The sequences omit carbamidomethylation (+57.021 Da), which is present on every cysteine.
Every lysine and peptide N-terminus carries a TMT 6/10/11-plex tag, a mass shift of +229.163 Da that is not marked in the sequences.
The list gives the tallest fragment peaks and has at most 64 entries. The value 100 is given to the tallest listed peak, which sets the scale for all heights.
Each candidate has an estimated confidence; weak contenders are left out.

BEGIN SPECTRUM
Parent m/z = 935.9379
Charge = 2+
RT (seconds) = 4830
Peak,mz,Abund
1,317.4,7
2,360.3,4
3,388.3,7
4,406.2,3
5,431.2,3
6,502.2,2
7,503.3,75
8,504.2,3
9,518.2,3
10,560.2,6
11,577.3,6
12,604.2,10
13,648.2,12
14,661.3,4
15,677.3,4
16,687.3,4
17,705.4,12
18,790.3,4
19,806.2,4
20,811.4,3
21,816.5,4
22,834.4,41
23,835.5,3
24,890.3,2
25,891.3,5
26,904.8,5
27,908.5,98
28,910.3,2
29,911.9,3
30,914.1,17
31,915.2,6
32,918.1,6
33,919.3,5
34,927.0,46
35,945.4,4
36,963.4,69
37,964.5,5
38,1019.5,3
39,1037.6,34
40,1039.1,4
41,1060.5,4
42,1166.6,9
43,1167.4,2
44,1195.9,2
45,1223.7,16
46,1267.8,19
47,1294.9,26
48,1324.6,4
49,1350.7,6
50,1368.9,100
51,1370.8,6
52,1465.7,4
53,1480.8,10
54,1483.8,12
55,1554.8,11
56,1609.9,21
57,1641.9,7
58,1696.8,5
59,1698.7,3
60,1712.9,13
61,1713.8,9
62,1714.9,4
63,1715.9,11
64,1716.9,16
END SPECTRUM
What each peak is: y4+ 577.3; y5+ 648.2; y6+ 811.4; y7+ 908.5; y8+ 1037.6; y9+ 1166.6; y10+ 1267.8; y11+ 1368.9; y12+ 1483.8; y13+ 1554.8; b1+ 317.4; b2+ 388.3; b3+ 503.3; b4+ 604.2; b5+ 705.4; b6+ 834.4; b7+ 963.4; b8+ 1060.5; b9+ 1223.7; b10+ 1294.9; b11+ 1480.8; b12+ 1609.9; b13+ 1696.8; y8-H2O+ 1019.5; y11-H2O+ 1350.7; y12-H2O+ 1465.7; b5-H2O+ 687.3; b6-H2O+ 816.5; b7-H2O+ 945.4; a2+ 360.3; prec-H2O++ 927.0; b3+ M+1 504.2; b6+ M+1 835.5; b7+ M+1 964.5; y9+ M+1 1167.4
Suggested sequence: SADTTEEPYAWESR
ID confidence: confident
Close rivals: none in contention
Mods: only the fixed ones | Elemental formula: C78[13C]4H120N19[15N]O30 | Theoretical neutral mass: 1869.8584 Da | Precursor mass error: +1.5 ppm | Share of listed intensity explained: 81% | Bonds covered: 13 of 13 | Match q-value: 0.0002 | From protein: Ribonuclease TUDOR 1 (PAPYR_394, A0ABQ8UVL2) | Protein's organism: Paratrimastix pyriformis | Measured neutral mass: 1869.861 Da | Order not fixed by the main ion series: none

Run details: Organism: Paratrimastix pyriformis. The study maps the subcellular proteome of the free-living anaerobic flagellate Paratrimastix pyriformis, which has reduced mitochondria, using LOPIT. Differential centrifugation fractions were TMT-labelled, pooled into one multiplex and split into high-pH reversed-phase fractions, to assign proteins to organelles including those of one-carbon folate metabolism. Conditions of this sample: material: cells; tmt channels: differential centrifugation subcellular fractions (LOPIT). Cleaved with trypsin. Mass spectrometer: Orbitrap Fusion. Fragmentation method: CID. The fragment scans are low resolution (about ±0.5 m/z).